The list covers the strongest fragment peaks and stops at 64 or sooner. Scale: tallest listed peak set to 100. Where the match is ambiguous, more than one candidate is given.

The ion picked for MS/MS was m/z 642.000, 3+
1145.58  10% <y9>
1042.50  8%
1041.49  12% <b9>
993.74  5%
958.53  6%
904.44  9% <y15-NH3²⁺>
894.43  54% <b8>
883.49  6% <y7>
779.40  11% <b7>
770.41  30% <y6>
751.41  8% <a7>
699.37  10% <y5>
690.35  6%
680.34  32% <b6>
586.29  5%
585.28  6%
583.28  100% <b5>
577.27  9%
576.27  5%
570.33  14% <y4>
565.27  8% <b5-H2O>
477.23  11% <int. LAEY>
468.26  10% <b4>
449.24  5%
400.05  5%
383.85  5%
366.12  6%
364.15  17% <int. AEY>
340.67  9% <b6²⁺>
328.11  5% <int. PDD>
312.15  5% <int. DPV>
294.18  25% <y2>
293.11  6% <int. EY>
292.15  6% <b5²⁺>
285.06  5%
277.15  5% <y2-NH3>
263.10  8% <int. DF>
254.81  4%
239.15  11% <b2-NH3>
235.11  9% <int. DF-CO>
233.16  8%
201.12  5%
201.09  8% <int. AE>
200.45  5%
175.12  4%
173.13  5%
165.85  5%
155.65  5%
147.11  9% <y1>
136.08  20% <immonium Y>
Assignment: VRPDDPVDFLAEYLFK
Match confidence: high
Theoretical neutral mass: 1922.9778 Da
Intensity explained: 80%
Backbone bonds with an ion: 11 of 15
Protein match: Adenylate kinase 7 (AK7, A0AC11BN33)
Organism: Ovis aries

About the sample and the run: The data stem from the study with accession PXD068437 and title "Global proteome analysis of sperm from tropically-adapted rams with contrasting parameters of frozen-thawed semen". Organism(s): Ovis aries. Sample conditions: strain: hair sheep. The protein sample was treated with trypsin for digestion. Mass spectrometer: Q Exactive Plus.